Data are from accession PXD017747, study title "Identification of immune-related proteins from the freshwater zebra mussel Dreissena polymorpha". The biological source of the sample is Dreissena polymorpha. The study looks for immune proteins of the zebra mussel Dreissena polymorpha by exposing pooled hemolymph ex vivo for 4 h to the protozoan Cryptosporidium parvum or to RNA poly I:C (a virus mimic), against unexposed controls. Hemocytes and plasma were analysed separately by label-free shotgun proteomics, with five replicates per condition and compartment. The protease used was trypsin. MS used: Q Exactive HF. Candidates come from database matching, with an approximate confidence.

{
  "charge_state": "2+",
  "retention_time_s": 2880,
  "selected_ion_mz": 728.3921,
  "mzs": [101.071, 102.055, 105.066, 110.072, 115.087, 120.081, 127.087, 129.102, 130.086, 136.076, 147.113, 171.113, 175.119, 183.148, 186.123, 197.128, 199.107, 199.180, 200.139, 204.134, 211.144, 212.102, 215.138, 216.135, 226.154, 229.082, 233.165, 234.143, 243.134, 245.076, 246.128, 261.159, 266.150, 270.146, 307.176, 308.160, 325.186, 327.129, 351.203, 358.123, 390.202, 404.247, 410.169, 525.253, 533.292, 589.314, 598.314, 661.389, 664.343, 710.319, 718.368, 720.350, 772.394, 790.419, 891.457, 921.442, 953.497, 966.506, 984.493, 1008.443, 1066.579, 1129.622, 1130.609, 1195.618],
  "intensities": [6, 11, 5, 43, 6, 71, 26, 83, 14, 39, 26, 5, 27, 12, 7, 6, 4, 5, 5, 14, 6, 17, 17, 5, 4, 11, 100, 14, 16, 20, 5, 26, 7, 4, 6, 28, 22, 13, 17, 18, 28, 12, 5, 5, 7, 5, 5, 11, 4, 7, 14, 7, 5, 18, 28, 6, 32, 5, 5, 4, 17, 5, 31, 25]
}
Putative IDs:
- FIELYEKEGISK [99%]
Calculated mass: 1454.7657 Da; Error: +2.7 ppm; Intensity explained: 55%; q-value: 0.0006; Source protein: Transaldolase (DPMN_053772, A0A9D4HP54); Location: 124-135; Taxon: Dreissena polymorpha; Neutral mass: 1454.770 Da; Order taken from the database: F1-I2, G9-I10
Annotated peaks:
y1+: 147.113
y2+: 234.143
y4+: 404.247
y5+: 533.292
y6+: 661.389
y7+: 790.419
y8+: 953.497
y9+: 1066.579
y10+: 1195.618
y10++: 598.314
b2+: 261.159
b3+: 390.202
y1-H2O+: 129.102
y1-NH3+: 130.086
y2-H2O+: 216.135
y10-H2O++: 589.314
a2+: 233.165
GI internal: 171.113
IE-CO internal: 215.138
IE internal: 243.134
immonium E: 102.055
immonium F: 120.081
immonium Y: 136.076